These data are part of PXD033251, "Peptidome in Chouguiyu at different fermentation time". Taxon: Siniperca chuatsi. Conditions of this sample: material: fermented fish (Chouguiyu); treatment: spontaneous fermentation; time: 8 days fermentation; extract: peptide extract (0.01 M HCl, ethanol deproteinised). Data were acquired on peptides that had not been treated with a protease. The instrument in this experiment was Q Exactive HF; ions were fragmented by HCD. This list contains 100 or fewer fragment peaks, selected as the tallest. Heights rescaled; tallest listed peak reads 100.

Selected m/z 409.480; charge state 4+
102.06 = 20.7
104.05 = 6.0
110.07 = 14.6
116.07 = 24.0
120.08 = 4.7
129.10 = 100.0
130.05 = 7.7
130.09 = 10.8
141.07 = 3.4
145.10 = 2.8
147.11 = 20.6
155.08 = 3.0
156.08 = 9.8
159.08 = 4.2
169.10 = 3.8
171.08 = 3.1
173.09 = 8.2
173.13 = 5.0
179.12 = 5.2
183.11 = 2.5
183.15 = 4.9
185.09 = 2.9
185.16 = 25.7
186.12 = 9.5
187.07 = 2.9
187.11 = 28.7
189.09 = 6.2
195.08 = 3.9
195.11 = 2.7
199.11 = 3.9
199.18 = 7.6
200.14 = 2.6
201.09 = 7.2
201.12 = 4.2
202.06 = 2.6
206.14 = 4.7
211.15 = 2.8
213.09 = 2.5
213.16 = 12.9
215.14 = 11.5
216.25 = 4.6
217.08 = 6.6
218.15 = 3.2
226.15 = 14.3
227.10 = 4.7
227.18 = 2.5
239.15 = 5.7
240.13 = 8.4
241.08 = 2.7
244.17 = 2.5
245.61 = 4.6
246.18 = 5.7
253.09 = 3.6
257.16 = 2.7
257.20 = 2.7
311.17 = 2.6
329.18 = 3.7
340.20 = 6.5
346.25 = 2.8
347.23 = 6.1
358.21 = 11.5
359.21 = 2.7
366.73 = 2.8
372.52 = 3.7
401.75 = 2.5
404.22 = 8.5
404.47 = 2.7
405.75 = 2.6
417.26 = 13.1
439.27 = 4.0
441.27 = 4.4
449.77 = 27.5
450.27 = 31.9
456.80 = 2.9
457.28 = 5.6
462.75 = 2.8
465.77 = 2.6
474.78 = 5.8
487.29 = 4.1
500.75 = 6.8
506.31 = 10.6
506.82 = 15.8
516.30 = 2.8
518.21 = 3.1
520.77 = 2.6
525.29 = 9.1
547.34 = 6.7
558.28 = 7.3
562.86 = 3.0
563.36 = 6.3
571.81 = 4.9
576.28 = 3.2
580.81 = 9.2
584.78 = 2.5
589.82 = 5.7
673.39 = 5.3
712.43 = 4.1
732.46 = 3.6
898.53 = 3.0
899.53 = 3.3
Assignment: GKATVETDTGKTVTVK, almost certain
PTMs: none; Elemental formula: C69H123N19O26; Monoisotopic mass: 1633.8887 Da; Intensity explained: 38%; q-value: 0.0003
Fragment matches:
- Imm-E, 102.06
- b3-H2O^2+, 120.08
- y1-H2O, 129.10
- y1-NH3, 130.09
- y1, 147.11
- b2-NH3, 169.10
- b2, 186.12
- b3-H2O, 239.15
- b3-NH3, 240.13
- y2, 246.18
- b3, 257.16
- b4-H2O, 340.20
- y3, 347.23
- b4, 358.21
- y7^2+, 366.73
- y8^2+, 417.26
- b5-H2O, 439.27
- b5, 457.28
- y9-H2O^2+, 465.77
- y9^2+, 474.78
- y10-H2O^2+, 516.30
- y10^2+, 525.29
- y5, 547.34
- y11-H2O^2+, 580.81
- y11^2+, 589.82
- y7, 732.46